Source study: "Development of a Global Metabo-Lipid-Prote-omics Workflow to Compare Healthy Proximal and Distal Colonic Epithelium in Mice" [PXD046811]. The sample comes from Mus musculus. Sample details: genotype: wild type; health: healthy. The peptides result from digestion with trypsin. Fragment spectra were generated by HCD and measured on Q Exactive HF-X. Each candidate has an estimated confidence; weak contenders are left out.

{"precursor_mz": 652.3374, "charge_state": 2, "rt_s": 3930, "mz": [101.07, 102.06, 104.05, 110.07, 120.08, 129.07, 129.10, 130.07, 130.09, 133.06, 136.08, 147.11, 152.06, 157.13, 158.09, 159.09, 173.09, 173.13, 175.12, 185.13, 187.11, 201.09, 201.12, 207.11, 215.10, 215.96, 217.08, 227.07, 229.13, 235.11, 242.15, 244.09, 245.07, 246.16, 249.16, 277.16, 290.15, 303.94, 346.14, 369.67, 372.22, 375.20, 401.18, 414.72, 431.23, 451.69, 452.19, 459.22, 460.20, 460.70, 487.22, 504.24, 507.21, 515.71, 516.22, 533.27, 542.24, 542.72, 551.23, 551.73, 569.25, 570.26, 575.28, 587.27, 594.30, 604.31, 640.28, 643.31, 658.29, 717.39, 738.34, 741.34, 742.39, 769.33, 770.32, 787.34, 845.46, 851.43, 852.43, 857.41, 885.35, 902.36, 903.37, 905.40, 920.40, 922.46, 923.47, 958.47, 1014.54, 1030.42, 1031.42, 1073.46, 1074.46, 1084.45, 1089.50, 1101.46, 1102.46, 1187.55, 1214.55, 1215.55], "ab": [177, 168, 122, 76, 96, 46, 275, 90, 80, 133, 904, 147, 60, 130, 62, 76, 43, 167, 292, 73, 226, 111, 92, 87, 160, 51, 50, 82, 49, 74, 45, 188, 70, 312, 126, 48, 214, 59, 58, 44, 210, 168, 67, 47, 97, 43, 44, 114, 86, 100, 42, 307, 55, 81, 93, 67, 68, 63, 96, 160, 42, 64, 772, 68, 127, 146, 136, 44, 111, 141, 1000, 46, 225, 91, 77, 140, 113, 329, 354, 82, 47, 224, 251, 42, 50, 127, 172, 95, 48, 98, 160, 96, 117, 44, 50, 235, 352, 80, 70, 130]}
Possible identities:
1. [Gln->pyro-Glu]-QAYIQLAKDDR | confident
Mods: cyclisation to pyroglutamate on the N-terminus
Molecular formula: C57H90N16O19
Explained intensity: 19%
Organism: Mus musculus
Observed mass: 1302.660 Da
Fragment ions: immonium Y at 136.08, y1 at 175.12, y2 at 290.15, immonium Q at 101.07, y5 at 604.31, y6 at 717.39, b4 at 459.22, y7 at 845.46, a4 at 431.23, b5 at 587.27, y4 at 533.27, b5-17 at 570.26, y1-17 at 158.09, b3 at 346.14, b9 at 1014.54, y7-17^2 at 414.72
Probably mixed in: EDRWAEDQALYAEEAR [z=3] - y2 at 246.16, y3 at 375.20, y4 at 504.24, y5 at 575.28, b5 at 658.29, y6 at 738.34, b6 at 787.34, y7 at 851.43, b7 at 902.36, y8 at 922.46, b8 at 1030.42, b9 at 1101.46, b10 at 1214.55